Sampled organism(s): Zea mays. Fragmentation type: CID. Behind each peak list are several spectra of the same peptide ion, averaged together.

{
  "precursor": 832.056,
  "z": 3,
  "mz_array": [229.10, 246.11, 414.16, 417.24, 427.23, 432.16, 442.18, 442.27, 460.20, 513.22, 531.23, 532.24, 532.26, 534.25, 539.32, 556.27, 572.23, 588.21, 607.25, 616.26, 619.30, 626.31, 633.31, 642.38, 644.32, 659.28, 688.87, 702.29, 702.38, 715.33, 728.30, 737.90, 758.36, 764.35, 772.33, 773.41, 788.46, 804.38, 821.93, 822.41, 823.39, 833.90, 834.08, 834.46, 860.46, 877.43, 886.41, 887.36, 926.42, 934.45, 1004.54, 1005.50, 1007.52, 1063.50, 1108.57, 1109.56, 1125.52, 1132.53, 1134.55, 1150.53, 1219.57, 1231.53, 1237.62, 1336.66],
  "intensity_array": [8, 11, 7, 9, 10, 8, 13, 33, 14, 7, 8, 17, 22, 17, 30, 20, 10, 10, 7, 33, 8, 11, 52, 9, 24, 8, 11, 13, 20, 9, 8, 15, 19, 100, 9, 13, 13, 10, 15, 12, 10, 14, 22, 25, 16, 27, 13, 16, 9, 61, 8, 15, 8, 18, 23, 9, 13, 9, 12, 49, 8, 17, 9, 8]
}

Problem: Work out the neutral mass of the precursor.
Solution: Evaluating 3 × (m/z − 1.00728) gives 2493.146 Da.

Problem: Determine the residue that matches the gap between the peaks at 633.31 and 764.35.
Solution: The spacing comes out at 131.04. That corresponds to methionine (M), residue mass 131.04.

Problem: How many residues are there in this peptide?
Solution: The peptide is 23 residues long.

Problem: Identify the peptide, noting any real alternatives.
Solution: SSAVDALNQC(cam)NAISEGIMTDELR (confident, 99%)

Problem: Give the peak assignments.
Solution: 246.11 b3; 417.24 y3; 442.18 b5-18; 460.20 b5; 513.22 b6-18; 531.23 b6; 532.26 y4; 626.31 b7-18; 633.31 y5; 644.32 b7; 758.36 b8; 764.35 y6; 877.43 y7; 886.41 b9; 934.45 y8; 1063.50 y9; 1132.53 y10-18; 1150.53 y10; 1231.53 b12